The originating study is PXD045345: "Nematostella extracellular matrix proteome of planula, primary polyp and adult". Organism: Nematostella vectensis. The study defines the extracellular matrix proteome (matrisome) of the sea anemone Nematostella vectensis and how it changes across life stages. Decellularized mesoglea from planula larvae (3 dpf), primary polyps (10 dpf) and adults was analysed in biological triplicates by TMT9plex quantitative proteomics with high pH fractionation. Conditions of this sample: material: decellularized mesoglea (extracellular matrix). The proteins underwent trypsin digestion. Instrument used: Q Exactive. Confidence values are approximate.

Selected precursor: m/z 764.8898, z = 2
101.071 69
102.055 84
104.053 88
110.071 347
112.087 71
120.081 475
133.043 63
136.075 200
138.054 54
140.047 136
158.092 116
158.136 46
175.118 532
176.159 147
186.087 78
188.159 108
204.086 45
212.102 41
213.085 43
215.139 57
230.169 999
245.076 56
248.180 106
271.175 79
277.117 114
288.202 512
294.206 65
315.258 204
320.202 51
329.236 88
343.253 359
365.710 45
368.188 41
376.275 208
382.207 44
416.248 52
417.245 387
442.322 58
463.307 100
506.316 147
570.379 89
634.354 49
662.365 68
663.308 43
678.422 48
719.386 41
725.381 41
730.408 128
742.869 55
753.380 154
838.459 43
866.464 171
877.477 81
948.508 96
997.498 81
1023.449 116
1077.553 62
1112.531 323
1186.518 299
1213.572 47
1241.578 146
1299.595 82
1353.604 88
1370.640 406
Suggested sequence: [TMT6plex]-LYSC[Carbamidomethyl]LMDEIR (very high)
Modifications: a TMT 6/10/11-plex tag on the N-terminus and carbamidomethylation on C4
Elemental formula: C63[13C]4H110N15[15N]O20S2
Monoisotopic mass: 1527.7628 Da
Explained intensity: 57%
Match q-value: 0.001
Protein's organism: Nematostella vectensis
Residues the ladder does not order: S3-C4
Peak annotations: 175.118 (y1), 288.202 (y2), 417.245 (y3), 663.308 (y5), 1023.449 (y8), 1186.518 (y9), 343.253 (b1), 506.316 (b2), 753.380 (b4), 866.464 (b5), 997.498 (b6), 1112.531 (b7), 1241.578 (b8), 158.092 (y1-NH3), 271.175 (y2-NH3), 315.258 (a1), 725.381 (a4), 1213.572 (a8), 245.076 (internal-DE), 102.055 (Imm-E), 104.053 (Imm-M), 112.087 (Imm-R-NH3), 133.043 (Imm-C(cam)), 136.075 (Imm-Y), 230.169 (intact tag)